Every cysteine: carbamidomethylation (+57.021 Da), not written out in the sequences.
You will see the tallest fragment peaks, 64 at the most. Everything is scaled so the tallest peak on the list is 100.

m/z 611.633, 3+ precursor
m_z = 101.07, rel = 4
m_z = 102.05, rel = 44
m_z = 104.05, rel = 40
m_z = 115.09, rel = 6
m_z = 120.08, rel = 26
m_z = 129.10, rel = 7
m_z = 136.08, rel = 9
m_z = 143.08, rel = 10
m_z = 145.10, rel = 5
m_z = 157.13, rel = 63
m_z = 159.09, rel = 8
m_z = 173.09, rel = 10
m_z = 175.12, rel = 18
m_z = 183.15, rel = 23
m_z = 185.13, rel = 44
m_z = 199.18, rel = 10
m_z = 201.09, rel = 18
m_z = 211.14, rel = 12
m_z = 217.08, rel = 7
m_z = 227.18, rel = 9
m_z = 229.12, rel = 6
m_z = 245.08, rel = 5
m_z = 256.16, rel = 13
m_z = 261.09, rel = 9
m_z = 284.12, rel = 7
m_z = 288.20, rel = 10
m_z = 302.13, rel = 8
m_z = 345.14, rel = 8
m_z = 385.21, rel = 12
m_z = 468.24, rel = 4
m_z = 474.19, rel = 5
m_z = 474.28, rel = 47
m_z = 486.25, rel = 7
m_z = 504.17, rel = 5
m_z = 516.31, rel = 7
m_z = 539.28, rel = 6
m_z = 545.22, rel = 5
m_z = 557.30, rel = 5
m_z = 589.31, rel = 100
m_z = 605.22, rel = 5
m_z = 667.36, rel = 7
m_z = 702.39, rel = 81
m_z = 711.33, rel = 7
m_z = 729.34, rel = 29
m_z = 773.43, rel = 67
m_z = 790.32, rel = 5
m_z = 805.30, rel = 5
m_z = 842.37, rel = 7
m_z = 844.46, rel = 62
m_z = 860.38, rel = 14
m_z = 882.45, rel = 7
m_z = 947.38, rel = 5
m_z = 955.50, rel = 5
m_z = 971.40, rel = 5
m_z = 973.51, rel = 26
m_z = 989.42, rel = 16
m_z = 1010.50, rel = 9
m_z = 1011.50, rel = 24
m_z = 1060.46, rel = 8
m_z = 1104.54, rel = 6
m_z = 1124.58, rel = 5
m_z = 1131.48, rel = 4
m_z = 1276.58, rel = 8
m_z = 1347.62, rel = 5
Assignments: y1 +R = 175.12, y2 +L = 288.20, y3 +W = 474.28, y4 +D = 589.31, y5 +I = 702.39, y6 +A = 773.43, y7 +A = 844.46, y8 +E = 973.51, y9 +M = 1104.54, y11 +GD = 1276.58, y12 +A = 1347.62, b2 +AL = 185.13, b3 +A = 256.16, b4 +E = 385.21, b5 +T = 486.25, b6 +A = 557.30, b8 +GD = 729.34, b9 +M = 860.38, b10 +E = 989.42, b11 +A = 1060.46, y8-H2O = 955.50, b5-H2O = 468.24, b6-H2O = 539.28, b8-H2O = 711.33, b9-H2O = 842.37, b10-H2O = 971.40, a2 = 157.13, internal AA-CO = 115.09, internal AA = 143.08, internal TA-CO = 145.10, internal TA = 173.09, internal AE = 201.09, internal ID = 229.12, internal ME = 261.09, internal AET-H2O = 284.12, internal AET = 302.13, internal TAGD = 345.14, imm. E = 102.05, imm. M = 104.05, imm. W = 159.09
Leading candidate: ALAETAGDMEAAIDWLR (99%)
Mods: none
Calculated mass: 1831.8774 Da
Share of listed intensity explained: 80%
Neutral mass: 1831.877 Da
Order not shown by the fragments: A1-L2, G7-D8

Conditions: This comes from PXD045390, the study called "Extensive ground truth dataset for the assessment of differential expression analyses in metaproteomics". Protease used: trypsin. The measurements used Orbitrap Exploris 480 as the mass spectrometer and HCD for fragmentation.